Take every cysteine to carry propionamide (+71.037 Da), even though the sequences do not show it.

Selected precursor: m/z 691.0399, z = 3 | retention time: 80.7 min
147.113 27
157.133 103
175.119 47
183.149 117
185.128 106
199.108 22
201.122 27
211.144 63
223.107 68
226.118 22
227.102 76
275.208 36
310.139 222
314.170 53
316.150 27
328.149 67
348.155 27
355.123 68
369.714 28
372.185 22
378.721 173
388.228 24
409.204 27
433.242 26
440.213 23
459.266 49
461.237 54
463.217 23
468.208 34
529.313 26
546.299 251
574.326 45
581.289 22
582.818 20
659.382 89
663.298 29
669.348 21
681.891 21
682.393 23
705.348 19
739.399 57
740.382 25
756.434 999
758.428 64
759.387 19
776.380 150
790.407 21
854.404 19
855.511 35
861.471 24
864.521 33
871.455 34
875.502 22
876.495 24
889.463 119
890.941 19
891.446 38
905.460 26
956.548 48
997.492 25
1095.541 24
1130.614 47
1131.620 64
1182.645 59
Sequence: IAQ[+0.9840]FLSDIPETVPLSAVNR, 0.99
Mods: deamidation on Q3
Formula: C93H151N23O30
Precursor error: -0.9 ppm
Share of listed intensity explained: 76%
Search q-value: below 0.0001
Source protein: Acetyl-CoA acyltransferase 1 (ACAA1, Q3ZC41)
Location: 103-121
Observed mass: 2070.098 Da
Order taken from the database: I1-A2, S6-D7, P9-E10, V17-N18
Ions assigned: a2 157.133, y1 175.119, internal-IP-CO 183.149, b2 185.128, internal-PE-CO 199.108, internal-LS 201.122, internal-IP 211.144, internal-PE 227.102, internal-PET-H2O 310.139, b3 314.170, internal-LSD 316.150, internal-PET 328.149, internal-AQ[+0.9840]F 348.155, y7-H2O++ 369.714, internal-SAVN 372.185, y7++ 378.721, y3 388.228, a4 433.242, y4 459.266, b4 461.237, internal-FLSD 463.217, y5 546.299, b5 574.326, y11-H2O++ 582.818, y6 659.382, y7 756.434, b7 776.380, y8 855.511, a8 861.471, b8-H2O 871.455, b8 889.463, y9 956.548, y11 1182.645

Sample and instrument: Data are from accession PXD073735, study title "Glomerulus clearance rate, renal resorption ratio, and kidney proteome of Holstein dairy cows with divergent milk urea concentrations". Organism(s): Bos taurus. Experimental condition: strain: German Holstein; material: kidney cortex and medulla; medium: total mixed ration, 15% crude protein. For digestion, trypsin was used. Acquired on Q Exactive HF.